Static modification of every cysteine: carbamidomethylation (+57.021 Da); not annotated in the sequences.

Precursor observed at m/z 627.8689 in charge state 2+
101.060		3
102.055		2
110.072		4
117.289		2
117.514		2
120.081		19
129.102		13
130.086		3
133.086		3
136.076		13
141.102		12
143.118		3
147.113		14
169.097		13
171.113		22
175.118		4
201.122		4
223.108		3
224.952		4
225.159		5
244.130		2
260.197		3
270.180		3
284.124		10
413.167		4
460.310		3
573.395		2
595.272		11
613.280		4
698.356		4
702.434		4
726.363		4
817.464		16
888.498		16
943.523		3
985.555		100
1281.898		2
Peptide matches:
- LGVPADELSLIK: 99%
PTMs: none; Chemical formula: C57H99N13O18; Calculated monoisotopic mass: 1253.7231 Da; Intensity explained: 74%; Bonds covered: 9 of 11; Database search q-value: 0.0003; Precursor neutral mass: 1253.723 Da
Explained peaks:
| m/z | ion |
|---|---|
| 985.555 | y(9) |
| 171.113 | b(2) |
| 817.464 | y(7) |
| 888.498 | y(8) |
| 147.113 | y(1) |
| 129.102 | y(1)-H2O |
| 169.097 | internal PA |
| 141.102 | internal PA-CO |
| 284.124 | internal PAD |
| 201.122 | internal LS |
| 413.167 | internal PADE |
| 702.434 | y(6) |
| 613.280 | internal PADELS |
| 143.118 | a(2) |
| 270.180 | b(3) |
| 460.310 | y(4) |
| 260.197 | y(2) |
| 130.086 | y(1)-NH3 |
| 573.395 | y(5) |
| 102.055 | imm E |

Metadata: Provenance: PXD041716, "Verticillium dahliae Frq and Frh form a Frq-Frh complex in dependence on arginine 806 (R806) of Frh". The analysed material came from Verticillium dahliae JR2. Digestion protease: trypsin. Acquired on Q Exactive HF. Fragments with a clear isotope pattern were recalculated as singly charged ions.